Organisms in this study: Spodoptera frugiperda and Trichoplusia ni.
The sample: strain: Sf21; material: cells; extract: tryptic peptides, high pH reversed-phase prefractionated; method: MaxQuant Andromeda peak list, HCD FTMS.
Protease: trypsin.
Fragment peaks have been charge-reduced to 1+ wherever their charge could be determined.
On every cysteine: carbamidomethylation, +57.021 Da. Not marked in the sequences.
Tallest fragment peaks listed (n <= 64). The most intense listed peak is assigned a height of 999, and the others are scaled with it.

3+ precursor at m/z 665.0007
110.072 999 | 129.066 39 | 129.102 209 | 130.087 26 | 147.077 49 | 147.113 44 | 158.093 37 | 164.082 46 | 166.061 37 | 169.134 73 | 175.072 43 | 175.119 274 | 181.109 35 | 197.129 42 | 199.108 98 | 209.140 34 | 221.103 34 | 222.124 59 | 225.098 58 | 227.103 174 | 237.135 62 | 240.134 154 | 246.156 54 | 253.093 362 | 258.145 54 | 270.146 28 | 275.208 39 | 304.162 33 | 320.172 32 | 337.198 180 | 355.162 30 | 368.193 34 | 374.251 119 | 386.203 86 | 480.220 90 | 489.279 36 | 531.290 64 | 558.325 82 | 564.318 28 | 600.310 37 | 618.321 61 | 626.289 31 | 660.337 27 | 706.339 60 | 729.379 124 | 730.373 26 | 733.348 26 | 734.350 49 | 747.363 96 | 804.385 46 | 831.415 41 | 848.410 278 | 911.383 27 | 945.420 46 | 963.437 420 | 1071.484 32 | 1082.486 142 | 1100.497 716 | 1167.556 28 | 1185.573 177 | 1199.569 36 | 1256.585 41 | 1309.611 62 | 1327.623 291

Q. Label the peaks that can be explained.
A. 129.102 = y1-H2O, 130.087 = y1-NH3, 147.113 = y1, 240.134 = b2-H2O, 258.145 = b2, 275.208 = y2, 368.193 = b3-H2O, 386.203 = b3, 558.325 = y5, 564.318 = b5-H2O, 706.339 = y13(2+), 730.373 = y7, 747.363 = y14-NH3(2+), 831.415 = y8, 1167.556 = y11-H2O, 1185.573 = y11

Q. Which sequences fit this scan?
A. EKQPVPEPEQTGDGPEKK - 99%

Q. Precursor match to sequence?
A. That is an error of +0.1 ppm, since the calculated m/z is 665.0006.

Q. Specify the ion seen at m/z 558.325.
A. m/z 558.325 is y5: the last 5 residues (GPEKK), charge 1+.

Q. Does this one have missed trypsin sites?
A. 2, on the C-terminal side of K2 and K17.

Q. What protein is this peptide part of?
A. Ubiquitin carboxyl-terminal hydrolase (SFRICE_000703, A0A2H1VSJ8, Spodoptera frugiperda), residues 74 to 91; it is shared, with other genes numbering 1.